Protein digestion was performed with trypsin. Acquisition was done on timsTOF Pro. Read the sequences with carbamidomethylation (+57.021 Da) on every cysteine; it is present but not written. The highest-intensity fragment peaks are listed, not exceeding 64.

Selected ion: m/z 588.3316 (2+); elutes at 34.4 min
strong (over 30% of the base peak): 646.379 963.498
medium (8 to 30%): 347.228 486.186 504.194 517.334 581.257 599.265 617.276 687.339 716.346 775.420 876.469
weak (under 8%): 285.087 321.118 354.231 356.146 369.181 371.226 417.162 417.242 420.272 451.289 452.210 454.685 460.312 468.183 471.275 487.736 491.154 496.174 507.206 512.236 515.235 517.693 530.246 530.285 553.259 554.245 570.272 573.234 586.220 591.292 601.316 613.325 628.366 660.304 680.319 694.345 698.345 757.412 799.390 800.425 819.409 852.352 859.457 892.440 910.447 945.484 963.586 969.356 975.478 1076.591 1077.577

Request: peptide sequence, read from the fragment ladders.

The precursor sits at m/z 588.3316 with charge 2+, so the neutral mass is 1174.649 Da.

y series, reading in from the C-terminus, initial value water plus a proton (19.018):
y ion 347.228: +328.210 = an unread stretch
y ion 460.312: +113.084 = L/I
y ion 517.334: +57.022 = G
y ion 646.379: +129.045 = E
y ion 775.420: +129.041 = E
y ion 876.469: +101.049 = T
y ion 963.498: +87.029 = S
y ion 1076.591: +113.093 = L/I
Going from the last y ion to the whole peptide (MH+): 99.06 = V

Series: b; read from: N-terminus; start: a proton (1.007):
b ion 530.285: +529.278 = an unread stretch
b ion 716.346: +186.061 = perhaps W, or A + D, or E + G (order unknown)

What the steps support is VLSTEEGL<gap 328.210>; they leave the rest open. Each L may be isoleucine.

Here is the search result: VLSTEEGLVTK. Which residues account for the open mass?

Gap 328.210 -> VTK (328.211)
The peptide's calculated mass is 1174.645 Da.

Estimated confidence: 99%
Ions assigned: 347.228 [y3] | 417.162 [int. TEEG] | 460.312 [y4] | 517.334 [y5] | 530.285 [b5] | 628.366 [y6-H2O] | 646.379 [y6] | 716.346 [b7] | 757.412 [y7-H2O] | 775.420 [y7] | 876.469 [y8] | 945.484 [y9-H2O] | 963.498 [y9] | 1076.591 [y10]